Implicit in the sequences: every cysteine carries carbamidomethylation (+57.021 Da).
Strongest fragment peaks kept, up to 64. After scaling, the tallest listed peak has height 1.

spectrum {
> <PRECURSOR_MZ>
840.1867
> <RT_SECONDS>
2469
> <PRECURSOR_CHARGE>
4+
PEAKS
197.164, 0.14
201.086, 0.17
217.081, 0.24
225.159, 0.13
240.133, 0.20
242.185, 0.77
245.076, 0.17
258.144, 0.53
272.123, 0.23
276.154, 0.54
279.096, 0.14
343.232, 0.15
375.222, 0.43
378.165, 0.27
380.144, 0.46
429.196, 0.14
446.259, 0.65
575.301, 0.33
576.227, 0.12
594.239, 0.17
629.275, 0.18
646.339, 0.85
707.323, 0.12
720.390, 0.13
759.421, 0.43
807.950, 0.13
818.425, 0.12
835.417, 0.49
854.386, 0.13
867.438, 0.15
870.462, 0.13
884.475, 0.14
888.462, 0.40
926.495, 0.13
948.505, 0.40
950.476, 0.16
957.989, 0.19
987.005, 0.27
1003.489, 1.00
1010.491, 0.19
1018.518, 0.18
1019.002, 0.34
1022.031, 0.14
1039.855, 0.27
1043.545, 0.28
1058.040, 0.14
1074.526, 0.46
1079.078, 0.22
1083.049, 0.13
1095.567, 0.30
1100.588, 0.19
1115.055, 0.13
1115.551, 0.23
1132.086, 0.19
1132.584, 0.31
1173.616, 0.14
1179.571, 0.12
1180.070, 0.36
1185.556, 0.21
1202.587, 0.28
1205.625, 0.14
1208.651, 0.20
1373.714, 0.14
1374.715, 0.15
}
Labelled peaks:
* 276.15 = y2 +EK
* 375.22 = y3 +V
* 446.26 = y4 +A
* 575.30 = y5 +E
* 646.34 = y6 +A
* 759.42 = y7 +I
* 888.46 = y8 +E
* 1003.49 = y9 +D
* 1074.53 = y10 +A
* 1202.59 = y11 +Q
* 950.48 = y17++
* 1019.00 = y18++ +H
* 1132.09 = y20++ +LL
* 1205.63 = y21++ +F
* 242.19 = b2 +LK
* 343.23 = b3 +T
* 720.39 = b6 +DYV
* 835.42 = b7 +D
* 948.51 = b8 +L
* 1095.57 = b9 +F
* 1208.65 = b10 +L
* 807.95 = b13++ +LHR
* 258.14 = y2-H2O
* 1185.56 = y11-NH3
* 987.01 = y18-CH4SO++
* 1010.49 = y18-NH3++
* 1173.62 = y21-CH4SO++
* 225.16 = b2-NH3
* 201.09 = int(AE)
* 217.08 = int(TD)
* 245.08 = int(DE)
* 272.12 = int(AEA)
* 279.10 = int(DY)
* 378.17 = int(DYV)
* 380.14 = int(TDY)
* 429.20 = int(ADEI)
* 1132.58 = y20++ isotope
Proposed peptides:
1. LKTDYVDLFLLHRPSPLM(+15.99)QADEIAEAVEK [99%]
Mods: oxidation on M18
Elemental formula: C151H241N37O47S
Share of listed intensity explained: 73%
Bonds covered: 20 of 28
Precursor neutral mass: 3356.718 Da
Order not fixed by the main ion series: L1-K2, D4-V6, P14-M18, E28-K29

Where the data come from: Organism(s): Flavobacterium johnsoniae UW101. Experimental condition: strain: UW101; material: soluble fraction; extract: SDS-PAGE gel bands, trypsin digest. The protease here was trypsin. For these measurements the instrument was Orbitrap Fusion Lumos.